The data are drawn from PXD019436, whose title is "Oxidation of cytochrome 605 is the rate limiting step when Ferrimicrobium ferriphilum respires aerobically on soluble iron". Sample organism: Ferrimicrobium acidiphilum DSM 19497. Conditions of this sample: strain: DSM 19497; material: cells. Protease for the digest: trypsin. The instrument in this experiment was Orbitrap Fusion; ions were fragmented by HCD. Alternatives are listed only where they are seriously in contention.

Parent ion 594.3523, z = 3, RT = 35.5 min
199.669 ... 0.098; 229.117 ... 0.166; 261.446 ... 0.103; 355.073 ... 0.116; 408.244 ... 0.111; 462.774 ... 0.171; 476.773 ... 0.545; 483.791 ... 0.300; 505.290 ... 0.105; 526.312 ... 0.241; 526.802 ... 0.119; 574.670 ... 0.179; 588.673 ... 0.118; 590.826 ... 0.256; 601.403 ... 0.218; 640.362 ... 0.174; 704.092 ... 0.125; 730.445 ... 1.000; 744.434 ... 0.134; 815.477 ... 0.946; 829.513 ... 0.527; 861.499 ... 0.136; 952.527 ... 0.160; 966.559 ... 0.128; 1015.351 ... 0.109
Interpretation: RPYLTLAHVEVLLTR, probable
Modifications: none
Precursor mass error: -0.5 ppm
Backbone bonds with an ion: 6 of 14
Species: Ferrimicrobium acidiphilum
Residues the ladder does not order: R1-L6, L12-R15
Assigned peaks:
229.117,int VE
408.244,b7^2
476.773,b8^2
483.791,y8^2
526.312,b9^2
588.673,prec-NH3^3
590.826,b10^2
601.403,y5
640.362,b11^2
730.445,y6
744.434,b6
815.477,b7
829.513,y7
952.527,b8
966.559,y8